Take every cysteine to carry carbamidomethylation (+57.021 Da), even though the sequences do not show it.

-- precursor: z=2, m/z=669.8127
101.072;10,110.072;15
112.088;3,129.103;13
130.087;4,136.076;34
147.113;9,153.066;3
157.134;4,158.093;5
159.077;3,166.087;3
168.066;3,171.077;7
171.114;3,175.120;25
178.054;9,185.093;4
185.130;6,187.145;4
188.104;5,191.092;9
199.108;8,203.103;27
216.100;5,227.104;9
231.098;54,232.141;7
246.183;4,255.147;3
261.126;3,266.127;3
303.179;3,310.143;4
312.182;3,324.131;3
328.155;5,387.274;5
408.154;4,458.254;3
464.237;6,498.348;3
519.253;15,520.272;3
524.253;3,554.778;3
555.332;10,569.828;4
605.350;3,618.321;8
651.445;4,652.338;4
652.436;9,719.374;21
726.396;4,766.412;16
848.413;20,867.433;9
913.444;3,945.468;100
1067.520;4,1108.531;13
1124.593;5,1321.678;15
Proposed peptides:
1. TEYPETVSAEGR	0.99
Mods: none; Theoretical neutral mass: 1337.6099 Da; Share of listed intensity explained: 59%; Bonds covered: 8 of 11; From protein: Bacterial bifunctional deaminase-reductase C-terminal domain-containing protein (SRIMR7_37880, A0ABY3ZHM7); Location: 40-51; Species: Streptomyces rimosus; Precursor neutral mass: 1337.611 Da
Peak labels: 175.120 = y1, 232.141 = y2, 519.253 = y5, 618.321 = y6, 719.374 = y7, 848.413 = y8, 945.468 = y9, 1108.531 = y10, 231.098 = b2, 158.093 = y1-NH3, 464.237 = y9-H2O 2+, 203.103 = a2, 159.077 = int SA, 199.108 = int PE-CO, 227.104 = int PE, 261.126 = int YP, 112.088 = imm. R-NH3, 136.076 = imm. Y

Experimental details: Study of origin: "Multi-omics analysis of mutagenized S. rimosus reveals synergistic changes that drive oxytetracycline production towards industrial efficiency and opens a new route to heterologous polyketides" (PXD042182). The sample comes from Streptomyces rimosus subsp. rimosus. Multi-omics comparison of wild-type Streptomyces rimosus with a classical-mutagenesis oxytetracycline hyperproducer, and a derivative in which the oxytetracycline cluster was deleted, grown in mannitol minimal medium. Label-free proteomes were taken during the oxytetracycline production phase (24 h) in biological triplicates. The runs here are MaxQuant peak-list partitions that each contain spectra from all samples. Cleavage enzyme: trypsin. What were the spectra measured on? Q Exactive HF. Fragments with a clear isotope pattern were recalculated as singly charged ions.